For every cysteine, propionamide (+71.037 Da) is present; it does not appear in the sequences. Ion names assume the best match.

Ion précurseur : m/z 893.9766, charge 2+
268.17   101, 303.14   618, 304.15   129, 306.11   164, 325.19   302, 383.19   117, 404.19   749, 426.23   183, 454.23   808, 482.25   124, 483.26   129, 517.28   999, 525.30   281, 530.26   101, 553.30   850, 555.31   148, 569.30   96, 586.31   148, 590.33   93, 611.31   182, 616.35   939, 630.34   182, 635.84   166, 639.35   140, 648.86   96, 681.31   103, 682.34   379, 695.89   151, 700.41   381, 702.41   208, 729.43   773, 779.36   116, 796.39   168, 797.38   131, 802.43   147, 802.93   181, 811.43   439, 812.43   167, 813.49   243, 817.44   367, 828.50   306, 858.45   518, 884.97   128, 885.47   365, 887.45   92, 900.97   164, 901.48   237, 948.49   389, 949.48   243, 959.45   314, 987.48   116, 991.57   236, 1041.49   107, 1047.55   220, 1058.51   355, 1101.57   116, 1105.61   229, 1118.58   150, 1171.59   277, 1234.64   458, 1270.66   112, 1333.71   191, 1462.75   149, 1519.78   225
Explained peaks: 303.14 is y_2; 404.19 is y_3; 517.28 is y_4; 616.35 is y_5; 729.43 is y_6; 828.50 is y_7; 991.57 is y_8; 1105.61 is y_9; 1234.64 is y_10; 1333.71 is y_11; 1462.75 is y_12; 1519.78 is y_13; 858.45 is y_15 2+; 268.17 is b_3; 325.19 is b_4; 454.23 is b_5; 553.30 is b_6; 682.34 is b_7; 796.39 is b_8; 959.45 is b_9; 1058.51 is b_10; 1171.59 is b_11; 1270.66 is b_12; 811.43 is b_15 2+; 779.36 is b_8-NH3; 1041.49 is b_10-NH3; 802.43 is b_15-H2O 2+; 802.93 is b_15-NH3 2+; 426.23 is a_5; 525.30 is a_6; 884.97 is p-H2O 2+; 885.47 is p-NH3 2+; 383.19 is int. PVGE; 611.31 is int. PVGEVE
Match: APVGEVENYVIVLTHF
ID confidence: very high, 99%
PTMs: none | Molecular formula: C84H127N19O24 | Mass error: +4.8 ppm | Protein match: Tenascin-R (TNR, Q92752) | Cleavage: one end was not made by the enzyme

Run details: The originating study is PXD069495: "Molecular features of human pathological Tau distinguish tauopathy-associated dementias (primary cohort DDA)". The sample originates from Homo sapiens. Cortex homogenised, sarkosyl-insoluble fraction isolated by ultracentrifugation, FASP trypsin digestion with acrylamide alkylation, C18 desalting; nanoElute C18 90 min gradient on timsTOF Pro in DDA-PASEF mode. Digestion: trypsin. Note that the instrument was timsTOF Pro.